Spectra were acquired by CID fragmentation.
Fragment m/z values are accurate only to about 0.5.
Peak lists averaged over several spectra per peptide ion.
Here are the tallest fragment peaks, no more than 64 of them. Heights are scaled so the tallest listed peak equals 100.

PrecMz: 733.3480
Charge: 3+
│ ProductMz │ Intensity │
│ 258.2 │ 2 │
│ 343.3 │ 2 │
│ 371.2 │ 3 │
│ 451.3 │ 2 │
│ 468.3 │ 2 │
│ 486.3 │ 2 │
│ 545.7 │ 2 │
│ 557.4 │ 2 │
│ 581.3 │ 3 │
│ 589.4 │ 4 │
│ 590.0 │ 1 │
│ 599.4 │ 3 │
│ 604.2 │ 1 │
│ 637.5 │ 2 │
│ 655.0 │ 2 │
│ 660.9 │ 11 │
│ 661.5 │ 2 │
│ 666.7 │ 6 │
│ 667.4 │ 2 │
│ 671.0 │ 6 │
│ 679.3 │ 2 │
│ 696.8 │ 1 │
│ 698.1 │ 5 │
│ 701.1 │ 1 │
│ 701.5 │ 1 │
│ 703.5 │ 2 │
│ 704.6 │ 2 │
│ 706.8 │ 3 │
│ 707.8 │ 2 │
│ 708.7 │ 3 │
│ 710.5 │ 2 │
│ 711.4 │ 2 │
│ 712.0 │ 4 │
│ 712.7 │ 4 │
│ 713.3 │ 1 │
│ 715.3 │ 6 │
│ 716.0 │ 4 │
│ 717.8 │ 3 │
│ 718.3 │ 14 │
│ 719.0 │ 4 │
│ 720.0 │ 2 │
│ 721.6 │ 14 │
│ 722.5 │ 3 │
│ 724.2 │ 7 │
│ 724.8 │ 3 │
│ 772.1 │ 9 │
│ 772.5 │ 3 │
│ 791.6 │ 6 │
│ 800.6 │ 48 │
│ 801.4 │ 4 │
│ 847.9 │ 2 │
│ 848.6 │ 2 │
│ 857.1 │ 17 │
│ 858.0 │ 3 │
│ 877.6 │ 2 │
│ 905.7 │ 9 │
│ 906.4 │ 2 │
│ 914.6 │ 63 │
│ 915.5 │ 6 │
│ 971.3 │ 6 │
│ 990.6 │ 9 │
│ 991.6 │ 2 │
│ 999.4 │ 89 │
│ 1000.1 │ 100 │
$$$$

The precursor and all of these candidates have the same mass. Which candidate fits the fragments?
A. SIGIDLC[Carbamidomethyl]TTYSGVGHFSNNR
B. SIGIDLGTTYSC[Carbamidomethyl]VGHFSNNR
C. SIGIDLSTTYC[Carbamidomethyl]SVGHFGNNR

Answer B: SIGIDLGTTYSC[Carbamidomethyl]VGHFSNNR.

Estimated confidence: 0.99
Interpreted peaks: 371.2 -> b4+; 468.3 -> b5-H2O+; 581.3 -> b6-H2O+; 589.4 -> y10++; 599.4 -> b6+; 660.9 -> y18-H2O+++; 671.0 -> y11++; 721.6 -> y12++; 772.1 -> y13++; 800.6 -> y14++; 857.1 -> y15++; 905.7 -> y16-H2O++; 914.6 -> y16++; 990.6 -> y18-H2O++; 999.4 -> y18++